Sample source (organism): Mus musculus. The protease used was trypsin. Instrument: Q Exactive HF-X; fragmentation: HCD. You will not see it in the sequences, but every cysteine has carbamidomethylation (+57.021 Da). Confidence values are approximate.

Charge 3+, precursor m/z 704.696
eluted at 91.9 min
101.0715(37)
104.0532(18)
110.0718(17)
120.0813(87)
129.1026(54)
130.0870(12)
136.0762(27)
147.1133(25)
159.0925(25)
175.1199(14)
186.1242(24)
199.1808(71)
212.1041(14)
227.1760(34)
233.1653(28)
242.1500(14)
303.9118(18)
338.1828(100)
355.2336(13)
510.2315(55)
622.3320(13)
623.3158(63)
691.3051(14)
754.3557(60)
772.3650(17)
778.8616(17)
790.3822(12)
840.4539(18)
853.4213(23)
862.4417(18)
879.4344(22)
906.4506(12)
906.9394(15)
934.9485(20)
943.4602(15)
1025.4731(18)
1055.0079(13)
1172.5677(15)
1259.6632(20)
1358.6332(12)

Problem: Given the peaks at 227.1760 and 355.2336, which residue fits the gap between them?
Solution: A gap of 128.0576 fits glutamine (Q), residue mass 128.0586.

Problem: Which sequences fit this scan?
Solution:
  LLQTIGKGEFGDVMLGDYR [very high, 99%]

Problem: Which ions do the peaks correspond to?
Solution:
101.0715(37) Q immonium
104.0532(18) M immonium
110.0718(17) ?
120.0813(87) F immonium
129.1026(54) ?
130.0870(12) ?
136.0762(27) Y immonium
147.1133(25) ?
159.0925(25) ?
175.1199(14) y1
186.1242(24) internal GK
199.1808(71) a2
212.1041(14) ?
227.1760(34) b2
233.1653(28) ?
242.1500(14) internal LQ
303.9118(18) ?
338.1828(100) y2
355.2336(13) b3
510.2315(55) y4
622.3320(13) ?
623.3158(63) y5
691.3051(14) ?
754.3557(60) y6
772.3650(17) y14(2+)
778.8616(17) ?
790.3822(12) ?
840.4539(18) ?
853.4213(23) y7
862.4417(18) ?
879.4344(22) y16(2+)
906.4506(12) ?
906.9394(15) ?
934.9485(20) y17-NH3(2+)
943.4602(15) y17(2+)
1025.4731(18) y9
1055.0079(13) ?
1172.5677(15) ?
1259.6632(20) b12
1358.6332(12) ?